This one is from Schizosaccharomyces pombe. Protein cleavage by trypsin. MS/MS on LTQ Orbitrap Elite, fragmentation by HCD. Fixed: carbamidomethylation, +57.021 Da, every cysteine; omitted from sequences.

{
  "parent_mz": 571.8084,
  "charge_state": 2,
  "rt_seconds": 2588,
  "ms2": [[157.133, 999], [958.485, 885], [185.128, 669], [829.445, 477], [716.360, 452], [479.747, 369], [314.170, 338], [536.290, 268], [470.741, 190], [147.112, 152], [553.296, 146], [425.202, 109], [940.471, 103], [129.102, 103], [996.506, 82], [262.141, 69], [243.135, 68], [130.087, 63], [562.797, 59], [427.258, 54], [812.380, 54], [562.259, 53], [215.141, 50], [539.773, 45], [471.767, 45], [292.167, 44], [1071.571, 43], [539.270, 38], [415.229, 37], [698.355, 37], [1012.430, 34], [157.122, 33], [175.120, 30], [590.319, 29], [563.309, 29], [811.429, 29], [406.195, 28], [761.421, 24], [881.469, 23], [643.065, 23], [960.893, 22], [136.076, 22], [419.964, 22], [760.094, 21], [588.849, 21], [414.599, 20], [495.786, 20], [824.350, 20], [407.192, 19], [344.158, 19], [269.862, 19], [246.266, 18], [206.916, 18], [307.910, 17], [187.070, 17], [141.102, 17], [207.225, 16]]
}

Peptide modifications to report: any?
No modification to report.

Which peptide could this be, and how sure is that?
ALELYKYDK (very strong, 99%)

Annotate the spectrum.
a2 = 157.133 | y7 = 958.485 | b2 = 185.128 | y6 = 829.445 | y5 = 716.360 | y7²⁺ = 479.747 | b3 = 314.170 | y8²⁺ = 536.290 | y7-H2O²⁺ = 470.741 | y1 = 147.112 | y4 = 553.296 | y3 = 425.202 | y7-H2O = 940.471 | y1-H2O = 129.102 | b8 = 996.506 | y2 = 262.141 | int LE = 243.135 | y1-NH3 = 130.087 | precursor-H2O²⁺ = 562.797 | b4 = 427.258 | int YK = 292.167 | y8 = 1071.571 | y6²⁺ = 415.229 | y5-H2O = 698.355 | b5 = 590.319 | y6-H2O = 811.429 | int ELY = 406.195 | b7 = 881.469 | imm. Y = 136.076 | y3-H2O = 407.192

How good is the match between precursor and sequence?
Compared with the calculated m/z (571.8082), the error amounts to +0.3 ppm.

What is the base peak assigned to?
m/z 157.133 corresponds to a2, i.e. the first 2 residues (AL), charge 1+, minus CO.

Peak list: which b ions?
b2, b3, b4, b5, b7 and b8.

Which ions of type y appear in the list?
y1, y2, y3, y4, y5, y6, y7 and y8.